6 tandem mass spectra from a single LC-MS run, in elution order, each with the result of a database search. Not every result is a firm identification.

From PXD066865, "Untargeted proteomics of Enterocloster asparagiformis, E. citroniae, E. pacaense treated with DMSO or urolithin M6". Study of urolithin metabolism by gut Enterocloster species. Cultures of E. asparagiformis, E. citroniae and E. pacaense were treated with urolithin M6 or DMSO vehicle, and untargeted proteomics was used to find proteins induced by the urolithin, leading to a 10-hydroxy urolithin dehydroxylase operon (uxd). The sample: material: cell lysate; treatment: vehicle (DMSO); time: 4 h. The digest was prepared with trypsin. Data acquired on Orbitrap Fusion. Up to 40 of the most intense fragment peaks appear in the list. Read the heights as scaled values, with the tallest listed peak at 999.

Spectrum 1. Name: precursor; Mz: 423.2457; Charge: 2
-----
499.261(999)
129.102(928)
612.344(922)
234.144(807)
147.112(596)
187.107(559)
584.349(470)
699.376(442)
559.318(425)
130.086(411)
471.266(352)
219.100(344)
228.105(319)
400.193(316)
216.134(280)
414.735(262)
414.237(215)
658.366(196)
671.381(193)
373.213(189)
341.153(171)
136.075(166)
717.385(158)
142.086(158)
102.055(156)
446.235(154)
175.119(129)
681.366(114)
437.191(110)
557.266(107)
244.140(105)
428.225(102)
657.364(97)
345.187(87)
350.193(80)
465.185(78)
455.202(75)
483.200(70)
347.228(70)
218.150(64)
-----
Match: RENVLSK
Posterior probability: 60%
Labelled peaks: 499.26 [b4], 129.10 [y1-H2O], 612.34 [b5], 234.14 [y2], 147.11 [y1], 584.35 [a5], 699.38 [b6], 130.09 [y1-NH3], 471.27 [a4], 400.19 [b3], 216.13 [y2-H2O], 414.74 [precursor-NH3++], 414.24 [precursor-H2O++], 671.38 [a6], 102.06 [immonium E], 681.37 [b6-H2O], 350.19 [b6++], 347.23 [y3]

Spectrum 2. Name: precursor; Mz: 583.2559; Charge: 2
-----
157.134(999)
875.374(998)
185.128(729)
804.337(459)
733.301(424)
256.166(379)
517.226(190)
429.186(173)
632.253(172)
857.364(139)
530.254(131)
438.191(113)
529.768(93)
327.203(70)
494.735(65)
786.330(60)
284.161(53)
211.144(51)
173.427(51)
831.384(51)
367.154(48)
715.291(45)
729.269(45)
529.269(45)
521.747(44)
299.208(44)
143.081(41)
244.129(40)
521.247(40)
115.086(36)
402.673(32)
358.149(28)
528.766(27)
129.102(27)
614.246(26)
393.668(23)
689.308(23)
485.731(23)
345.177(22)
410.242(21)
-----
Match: no reliable match

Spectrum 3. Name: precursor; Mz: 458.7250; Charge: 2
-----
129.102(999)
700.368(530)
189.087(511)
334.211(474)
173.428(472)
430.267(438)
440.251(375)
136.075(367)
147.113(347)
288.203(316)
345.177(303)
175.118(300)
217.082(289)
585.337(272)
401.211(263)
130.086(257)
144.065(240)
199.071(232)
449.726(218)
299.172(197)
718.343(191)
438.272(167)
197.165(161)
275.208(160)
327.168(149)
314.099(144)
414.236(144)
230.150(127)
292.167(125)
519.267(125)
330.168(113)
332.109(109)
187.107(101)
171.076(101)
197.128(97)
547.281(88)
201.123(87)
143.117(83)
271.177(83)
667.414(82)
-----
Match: DTDFYKK
Posterior probability: 98%
Share of listed intensity explained: 47%
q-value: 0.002
Labelled peaks: 129.10 [y1-H2O], 700.37 [y5], 189.09 [a2], 136.08 [immonium Y], 147.11 [y1], 217.08 [b2], 585.34 [y4], 401.21 [y6++], 130.09 [y1-NH3], 199.07 [b2-H2O], 438.27 [y3], 275.21 [y2], 314.10 [b3-H2O], 332.11 [b3]

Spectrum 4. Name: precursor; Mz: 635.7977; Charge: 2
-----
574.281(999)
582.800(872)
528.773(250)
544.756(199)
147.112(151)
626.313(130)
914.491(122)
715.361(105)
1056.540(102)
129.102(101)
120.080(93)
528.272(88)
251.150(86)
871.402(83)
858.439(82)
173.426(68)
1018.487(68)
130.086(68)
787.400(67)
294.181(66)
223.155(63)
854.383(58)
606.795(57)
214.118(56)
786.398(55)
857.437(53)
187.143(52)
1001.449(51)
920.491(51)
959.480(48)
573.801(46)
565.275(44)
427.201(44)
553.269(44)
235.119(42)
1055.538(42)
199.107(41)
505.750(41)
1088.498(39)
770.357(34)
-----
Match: [Acetyl]-M[Oxidation]RTEWNTFK
Posterior probability: 55%
Labelled peaks: 147.11 [y1], 129.10 [y1-H2O], 120.08 [immonium F], 130.09 [y1-NH3], 294.18 [y2]

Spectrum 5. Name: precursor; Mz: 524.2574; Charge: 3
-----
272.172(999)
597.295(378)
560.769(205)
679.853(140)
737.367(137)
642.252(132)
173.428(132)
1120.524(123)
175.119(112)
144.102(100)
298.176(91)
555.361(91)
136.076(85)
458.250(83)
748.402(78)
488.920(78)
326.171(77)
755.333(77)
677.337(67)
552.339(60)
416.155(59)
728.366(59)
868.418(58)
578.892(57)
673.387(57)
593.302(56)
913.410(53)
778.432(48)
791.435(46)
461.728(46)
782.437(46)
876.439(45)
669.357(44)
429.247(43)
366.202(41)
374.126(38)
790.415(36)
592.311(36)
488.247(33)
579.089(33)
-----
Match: unknown

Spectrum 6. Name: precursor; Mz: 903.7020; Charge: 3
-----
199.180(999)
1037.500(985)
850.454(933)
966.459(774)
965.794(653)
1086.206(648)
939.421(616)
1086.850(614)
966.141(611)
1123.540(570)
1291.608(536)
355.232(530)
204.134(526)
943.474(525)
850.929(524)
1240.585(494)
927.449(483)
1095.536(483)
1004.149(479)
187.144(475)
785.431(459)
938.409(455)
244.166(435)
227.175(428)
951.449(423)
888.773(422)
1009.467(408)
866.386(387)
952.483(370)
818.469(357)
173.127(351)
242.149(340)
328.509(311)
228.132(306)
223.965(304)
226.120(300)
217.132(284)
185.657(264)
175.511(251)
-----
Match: none found